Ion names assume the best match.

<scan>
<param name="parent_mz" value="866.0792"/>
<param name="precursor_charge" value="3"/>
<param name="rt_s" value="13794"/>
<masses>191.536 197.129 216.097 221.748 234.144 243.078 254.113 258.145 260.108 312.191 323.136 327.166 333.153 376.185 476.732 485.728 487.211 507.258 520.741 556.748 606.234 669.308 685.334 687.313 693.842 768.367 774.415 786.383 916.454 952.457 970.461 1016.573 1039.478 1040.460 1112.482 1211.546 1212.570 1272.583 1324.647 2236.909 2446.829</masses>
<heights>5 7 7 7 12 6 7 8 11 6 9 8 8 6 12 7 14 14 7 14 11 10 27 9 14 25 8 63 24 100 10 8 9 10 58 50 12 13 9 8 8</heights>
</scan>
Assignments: 234.144 -> y2 | 507.258 -> y4 | 952.457 -> y8 | 476.732 -> y8 2+ | 1112.482 -> y9 | 556.748 -> y9 2+ | 1211.546 -> y10 | 1324.647 -> y11 | 197.129 -> b2 | 685.334 -> b6 | 786.383 -> b7 | 970.461 -> b9 | 1272.583 -> b12 | 768.367 -> b7-H2O | 1039.478 -> b10-H2O | 1040.460 -> b10-NH3 | 216.097 -> int SQ | 260.108 -> int C[+57.0215]V | 327.166 -> int PTQ | 606.234 -> int PNSFC[+57.0215] | 687.313 -> int PTQC[+57.0215]VT
Potential peptides: {"VPTQC[+57.0215]VTPSSSQIVC[+57.0215]PNSFC[+57.0215]ISK": "fairly high"}
Mods: carbamidomethylation on C5, carbamidomethylation on C15 and carbamidomethylation on C20
Calculated monoisotopic mass: 2595.2131 Da
Precursor error: +1.0 ppm
Backbone bonds with an ion: 10 of 22
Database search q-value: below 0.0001
Observed mass: 2595.216 Da

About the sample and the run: Biological source: Trichoplax sp. H2. The sample: material: whole animals. The digesting enzyme was trypsin. Fragmentation: HCD; instrument: Q Exactive.